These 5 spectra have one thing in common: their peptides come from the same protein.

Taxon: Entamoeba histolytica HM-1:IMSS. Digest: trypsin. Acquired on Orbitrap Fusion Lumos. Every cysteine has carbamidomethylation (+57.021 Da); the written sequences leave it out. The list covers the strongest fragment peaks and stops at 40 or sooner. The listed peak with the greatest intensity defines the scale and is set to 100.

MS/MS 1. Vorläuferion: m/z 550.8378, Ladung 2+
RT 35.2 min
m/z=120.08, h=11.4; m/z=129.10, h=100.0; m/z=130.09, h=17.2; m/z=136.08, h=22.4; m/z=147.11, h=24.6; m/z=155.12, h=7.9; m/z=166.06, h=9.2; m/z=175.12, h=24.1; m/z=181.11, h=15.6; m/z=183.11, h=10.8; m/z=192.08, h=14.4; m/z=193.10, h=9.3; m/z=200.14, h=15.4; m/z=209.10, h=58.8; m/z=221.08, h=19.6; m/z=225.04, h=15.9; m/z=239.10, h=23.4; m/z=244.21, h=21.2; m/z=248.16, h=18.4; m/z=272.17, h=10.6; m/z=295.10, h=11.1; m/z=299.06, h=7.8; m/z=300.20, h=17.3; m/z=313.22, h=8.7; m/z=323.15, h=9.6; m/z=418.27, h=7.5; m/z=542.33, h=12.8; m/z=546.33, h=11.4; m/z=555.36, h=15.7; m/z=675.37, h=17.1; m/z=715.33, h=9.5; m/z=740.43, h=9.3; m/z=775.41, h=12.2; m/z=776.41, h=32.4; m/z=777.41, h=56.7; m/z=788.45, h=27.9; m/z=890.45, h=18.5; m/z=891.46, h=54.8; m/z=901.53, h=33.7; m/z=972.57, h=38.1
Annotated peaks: 147.11 is y1 +K | 248.16 is y2 +T | 418.27 is y4 +GI | 546.33 is y5 +Q | 675.37 is y6 +E | 788.45 is y7 +L | 901.53 is y8 +I | 972.57 is y9 +A | 200.14 is b2 +KA | 313.22 is b3 +I | 740.43 is b7 | 129.10 is y1-H2O | 130.09 is y1-NH3 | 183.11 is b2-NH3 | 542.33 is parent-NH3^2+
Sequences that fit:
  KAILEQGITK, confident

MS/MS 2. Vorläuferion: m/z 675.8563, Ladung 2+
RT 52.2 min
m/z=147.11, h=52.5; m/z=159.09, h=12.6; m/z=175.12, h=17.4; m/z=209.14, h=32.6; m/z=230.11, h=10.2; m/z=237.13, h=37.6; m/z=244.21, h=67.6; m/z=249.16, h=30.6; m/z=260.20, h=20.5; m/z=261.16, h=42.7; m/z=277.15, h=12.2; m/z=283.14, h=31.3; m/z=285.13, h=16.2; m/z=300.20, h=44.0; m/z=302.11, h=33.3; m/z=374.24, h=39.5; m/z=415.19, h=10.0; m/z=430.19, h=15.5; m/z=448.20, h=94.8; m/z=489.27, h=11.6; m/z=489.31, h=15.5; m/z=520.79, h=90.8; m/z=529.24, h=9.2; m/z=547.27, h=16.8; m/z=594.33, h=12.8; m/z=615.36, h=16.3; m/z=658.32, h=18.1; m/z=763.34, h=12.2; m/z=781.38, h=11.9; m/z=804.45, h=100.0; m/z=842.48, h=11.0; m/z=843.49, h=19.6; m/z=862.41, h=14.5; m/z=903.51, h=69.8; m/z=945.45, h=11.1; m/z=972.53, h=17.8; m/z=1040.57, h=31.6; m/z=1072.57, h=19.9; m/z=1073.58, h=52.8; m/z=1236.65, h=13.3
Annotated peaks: 147.11 is y1 +K | 260.20 is y2 +I | 489.31 is y4 +TQ | 804.45 is y7 +SEV | 903.51 is y8 +V | 1040.57 is y9 +H | 520.79 is y9^2+ | 594.33 is y10^2+ +F | 448.20 is b3 +YFH | 547.27 is b4 +V | 763.34 is b6 +SE | 862.41 is b7 +V | 430.19 is b3-H2O | 945.45 is b8-H2O | 283.14 is a2 | 209.14 is int HV-CO | 230.11 is int TQ | 237.13 is int HV | 285.13 is int FH
Sequences that fit:
  YFHVSEVTQIK, confident

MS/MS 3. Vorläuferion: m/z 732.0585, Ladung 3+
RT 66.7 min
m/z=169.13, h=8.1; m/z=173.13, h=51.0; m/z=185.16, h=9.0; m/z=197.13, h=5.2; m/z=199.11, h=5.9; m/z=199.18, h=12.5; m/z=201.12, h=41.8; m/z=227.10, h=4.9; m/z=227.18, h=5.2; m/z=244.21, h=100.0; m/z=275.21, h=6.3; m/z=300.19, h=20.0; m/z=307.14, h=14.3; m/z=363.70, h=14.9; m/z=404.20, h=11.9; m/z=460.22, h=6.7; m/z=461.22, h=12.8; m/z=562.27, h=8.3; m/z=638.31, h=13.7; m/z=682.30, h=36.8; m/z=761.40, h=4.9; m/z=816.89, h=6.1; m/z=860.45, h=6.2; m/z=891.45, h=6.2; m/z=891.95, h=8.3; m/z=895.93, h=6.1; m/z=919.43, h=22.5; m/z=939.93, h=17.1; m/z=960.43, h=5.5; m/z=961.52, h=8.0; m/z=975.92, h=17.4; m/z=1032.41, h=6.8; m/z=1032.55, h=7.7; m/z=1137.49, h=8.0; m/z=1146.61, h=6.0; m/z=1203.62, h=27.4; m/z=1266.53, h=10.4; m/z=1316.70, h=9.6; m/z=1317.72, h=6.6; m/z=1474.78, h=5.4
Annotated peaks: 275.21 is y2 +KK | 761.40 is y6 | 961.52 is y8 +SI | 1032.55 is y9 +A | 1146.61 is y10 +N | 1203.62 is y11 +G | 1316.70 is y12 +L | 1474.78 is y14 +SA | 891.45 is y17^2+ +SGY | 201.12 is b2 +SI | 300.19 is b3 +V | 860.45 is b9-H2O | 173.13 is a2 | 891.95 is y17^2+ iso1
Sequences that fit:
  SIVLSGYSALGNASIDEEIKK, confident

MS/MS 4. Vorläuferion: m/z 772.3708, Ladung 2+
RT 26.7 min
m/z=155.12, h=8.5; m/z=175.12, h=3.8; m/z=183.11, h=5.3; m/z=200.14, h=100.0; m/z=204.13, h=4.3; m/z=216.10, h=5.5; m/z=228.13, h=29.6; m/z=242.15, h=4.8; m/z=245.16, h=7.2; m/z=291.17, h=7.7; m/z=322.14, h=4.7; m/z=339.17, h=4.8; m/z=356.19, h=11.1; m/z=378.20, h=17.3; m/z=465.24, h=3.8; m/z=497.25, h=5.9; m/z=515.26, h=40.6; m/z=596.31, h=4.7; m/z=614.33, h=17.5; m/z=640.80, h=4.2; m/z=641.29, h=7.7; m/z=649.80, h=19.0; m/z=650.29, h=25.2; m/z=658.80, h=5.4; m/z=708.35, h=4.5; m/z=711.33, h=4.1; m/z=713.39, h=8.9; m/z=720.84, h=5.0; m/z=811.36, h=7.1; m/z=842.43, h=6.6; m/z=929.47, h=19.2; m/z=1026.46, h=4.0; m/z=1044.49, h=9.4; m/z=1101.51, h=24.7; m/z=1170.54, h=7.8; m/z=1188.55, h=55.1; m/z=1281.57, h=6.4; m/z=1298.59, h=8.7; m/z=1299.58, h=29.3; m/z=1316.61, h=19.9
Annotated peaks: 204.13 is y2 +GK | 291.17 is y3 +S | 378.20 is y4 +S | 515.26 is y5 +H | 614.33 is y6 +V | 713.39 is y7 +V | 842.43 is y8 +E | 929.47 is y9 +S | 465.24 is y9^2+ | 1044.49 is y10 +D | 1101.51 is y11 +G | 1188.55 is y12 +S | 1316.61 is y13 +Q | 658.80 is y13^2+ | 228.13 is b2 +NI | 356.19 is b3 +Q | 497.25 is y5-H2O | 596.31 is y6-H2O | 1170.54 is y12-H2O | 1298.59 is y13-H2O | 1299.58 is y13-NH3 | 649.80 is y13-H2O^2+ | 650.29 is y13-NH3^2+ | 339.17 is b3-NH3 | 200.14 is a2 | 216.10 is int QS | 242.15 is int IQ
Sequences that fit:
  NIQSGDSEVVHSSGK, confident

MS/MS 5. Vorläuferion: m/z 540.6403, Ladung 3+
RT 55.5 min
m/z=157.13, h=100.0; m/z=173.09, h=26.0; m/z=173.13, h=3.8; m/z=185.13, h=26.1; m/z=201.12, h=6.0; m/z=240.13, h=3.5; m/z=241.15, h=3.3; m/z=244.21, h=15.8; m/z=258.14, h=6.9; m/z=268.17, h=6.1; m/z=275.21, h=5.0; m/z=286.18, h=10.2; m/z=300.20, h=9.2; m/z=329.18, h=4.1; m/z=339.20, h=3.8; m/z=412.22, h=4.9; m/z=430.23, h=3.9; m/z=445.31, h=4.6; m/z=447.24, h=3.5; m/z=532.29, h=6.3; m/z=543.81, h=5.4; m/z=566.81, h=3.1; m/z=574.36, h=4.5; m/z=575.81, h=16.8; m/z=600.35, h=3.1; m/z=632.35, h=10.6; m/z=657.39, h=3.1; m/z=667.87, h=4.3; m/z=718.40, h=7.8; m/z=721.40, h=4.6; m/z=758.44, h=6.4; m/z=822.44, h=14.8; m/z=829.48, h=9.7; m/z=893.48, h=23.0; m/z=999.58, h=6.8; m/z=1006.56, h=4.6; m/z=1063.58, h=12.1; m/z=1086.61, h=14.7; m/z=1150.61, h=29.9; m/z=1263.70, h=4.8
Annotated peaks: 275.21 is y2 +KK | 445.31 is y4 +GL | 574.36 is y5 +E | 721.40 is y6 +M(+15.99) | 822.44 is y7 +T | 893.48 is y8 +A | 447.24 is y8^2+ | 1006.56 is y9 +L | 1063.58 is y10 +G | 532.29 is y10^2+ | 1150.61 is y11 +S | 575.81 is y11^2+ | 1263.70 is y12 +I | 632.35 is y12^2+ | 667.87 is y13^2+ +A | 718.40 is y14^2+ +T | 185.13 is b2 +AI | 286.18 is b3 +T | 657.39 is y6-CH4SO | 758.44 is y7-CH4SO | 829.48 is y8-CH4SO | 999.58 is y10-CH4SO | 1086.61 is y11-CH4SO | 543.81 is y11-CH4SO^2+ | 566.81 is y11-H2O^2+ | 600.35 is y12-CH4SO^2+ | 268.17 is b3-H2O | 339.20 is b4-H2O | 157.13 is a2 | 173.09 is int TA | 173.13 is int IS-CO | 201.12 is int IS | 240.13 is int ISG-H2O | 258.14 is int ISG | 329.18 is int AISG
Sequences that fit:
  AITAISGLATM(+15.99)EGLKK, confident

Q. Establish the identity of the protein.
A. Uncharacterized protein (EHI_068510, C4LU42).

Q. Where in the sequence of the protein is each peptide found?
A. NIQSGDSEVVHSSGK (54-68), KAILEQGITK (375-384), AITAISGLATMEGLKK (486-501), YFHVSEVTQIK (515-525), SIVLSGYSALGNASIDEEIKK (643-663).

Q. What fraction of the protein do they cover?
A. The coverage comes to 73 of 744 residues, or 10%.